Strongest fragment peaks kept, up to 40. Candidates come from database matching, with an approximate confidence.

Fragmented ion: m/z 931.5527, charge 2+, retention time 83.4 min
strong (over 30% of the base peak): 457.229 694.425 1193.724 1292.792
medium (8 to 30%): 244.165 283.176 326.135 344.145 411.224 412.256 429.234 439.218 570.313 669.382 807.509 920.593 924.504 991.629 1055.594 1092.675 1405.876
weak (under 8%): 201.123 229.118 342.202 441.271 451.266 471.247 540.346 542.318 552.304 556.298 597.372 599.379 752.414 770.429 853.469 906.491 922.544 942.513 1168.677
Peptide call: EVDIIVTTALIPGKPAPK
Confidence in the match: 99%
Alternative assignments: nothing close
Matched intensity: 95%; Bonds covered: 14 of 17; Source protein: NAD(P) transhydrogenase subunit alpha (pntA, P07001); Residues: 248-265; Order not fixed by the main ion series: E1-V2, P15-A16, P17-K18
Annotation:
  201.123 a2
  229.118 b2
  244.165 y2
  283.176 int. PGK
  326.135 b3-H2O
  342.202 int. DII
  344.145 b3
  412.256 y4
  429.234 a4
  439.218 b4-H2O
  441.271 int. VDII
  451.266 int. PGKPA
  457.229 b4
  540.346 y5
  542.318 a5
  552.304 b5-H2O
  570.313 b5
  597.372 y6
  669.382 b6
  694.425 y7
  752.414 b7-H2O
  770.429 b7
  807.509 y8
  853.469 b8-H2O
  920.593 y9
  922.544 p-H2O++
  924.504 b9-H2O
  942.513 b9
  991.629 y10
  1055.594 b10
  1092.675 y11
  1168.677 b11
  1193.724 y12
  1292.792 y13
  1405.876 y14

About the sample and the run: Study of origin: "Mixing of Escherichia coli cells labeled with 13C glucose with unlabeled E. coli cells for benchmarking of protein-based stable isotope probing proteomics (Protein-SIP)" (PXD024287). Species of origin: Escherichia coli. Recorded for this sample: strain: K-12; material: cell pellet; medium: M9 minimal medium with glucose. Digestion enzyme: trypsin. Instrument: Q Exactive Plus; fragmentation: HCD.